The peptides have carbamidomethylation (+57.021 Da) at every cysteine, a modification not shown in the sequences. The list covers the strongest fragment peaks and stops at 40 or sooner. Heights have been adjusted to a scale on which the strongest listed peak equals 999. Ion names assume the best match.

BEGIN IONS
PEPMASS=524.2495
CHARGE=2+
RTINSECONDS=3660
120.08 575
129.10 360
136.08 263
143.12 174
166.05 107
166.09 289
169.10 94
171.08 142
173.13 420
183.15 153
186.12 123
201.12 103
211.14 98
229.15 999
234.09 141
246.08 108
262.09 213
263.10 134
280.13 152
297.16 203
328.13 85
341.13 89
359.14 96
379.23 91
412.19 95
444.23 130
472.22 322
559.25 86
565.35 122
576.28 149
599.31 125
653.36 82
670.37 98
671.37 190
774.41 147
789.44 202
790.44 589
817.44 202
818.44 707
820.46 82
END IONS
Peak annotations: {"166.09": "y1", "280.13": "y2", "576.28": "y5", "262.09": "b2", "359.14": "b3", "472.22": "b4", "263.10": "y2-NH3", "559.25": "y5-NH3", "341.13": "b3-H2O", "234.09": "a2", "444.23": "a4", "297.16": "int(PAQ)", "379.23": "int(PLPA)", "120.08": "imm(F)"}
Suggested sequence: CTPLPAQNF, 0.99
Mods: only the fixed ones
Formula: C46H70N12O14S
Monoisotopic mass: 1046.4855 Da
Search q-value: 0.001
Organism: Homo sapiens
Precursor neutral mass: 1046.484 Da
Specificity: one end was not made by the enzyme

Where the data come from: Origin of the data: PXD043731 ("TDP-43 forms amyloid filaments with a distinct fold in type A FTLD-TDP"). Organism of origin: Homo sapiens. Digestion of the proteins employed chymotrypsin. Spectra from Orbitrap Eclipse, fragmentation method HCD.